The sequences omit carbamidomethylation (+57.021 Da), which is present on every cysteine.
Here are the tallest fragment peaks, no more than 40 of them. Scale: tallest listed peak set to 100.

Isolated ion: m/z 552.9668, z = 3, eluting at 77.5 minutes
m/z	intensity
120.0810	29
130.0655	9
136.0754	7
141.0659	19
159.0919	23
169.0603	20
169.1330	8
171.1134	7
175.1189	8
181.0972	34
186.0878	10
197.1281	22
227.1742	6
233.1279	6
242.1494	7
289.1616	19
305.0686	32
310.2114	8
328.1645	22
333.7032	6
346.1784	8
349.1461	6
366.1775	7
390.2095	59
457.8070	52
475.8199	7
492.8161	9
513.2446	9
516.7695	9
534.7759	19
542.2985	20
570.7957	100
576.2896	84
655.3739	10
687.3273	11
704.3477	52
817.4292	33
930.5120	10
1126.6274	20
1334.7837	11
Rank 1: ANPTFPVILQWTGGR
P(correct): 99%
Matched intensity: 59%; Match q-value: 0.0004; Species: Sordaria macrospora; Neutral mass: 1655.879 Da; Order not shown by the fragments: A1-N2, P3-F5, P6-V7
Fragment annotation:
y1 +R	175.1189
y3 +GG	289.1616
y4 +T	390.2095
y5 +W	576.2896
y6 +Q	704.3477
y7 +L	817.4292
y8 +I	930.5120
y10 +PV	1126.6274
b2 +AN	186.0878
y6-NH3	687.3273
b2-NH3	169.0603
b4-H2O	366.1775
b5-H2O	513.2446
PV-CO internal	169.1330
PV internal	197.1281
IL internal	227.1742
LQ internal	242.1494
PVI internal	310.2114
PTF-H2O internal	328.1645
PTF internal	346.1784
PTFPV internal	542.2985
imm(F)	120.0810
imm(W)	159.0919

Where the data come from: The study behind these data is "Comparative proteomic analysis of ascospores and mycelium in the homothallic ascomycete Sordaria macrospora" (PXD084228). Sample origin: Sordaria macrospora. Experimental condition: genotype: wild type; medium: SWG medium. The protease here was trypsin. The fragmentation method was HCD, and the measurements were made on Q Exactive HF.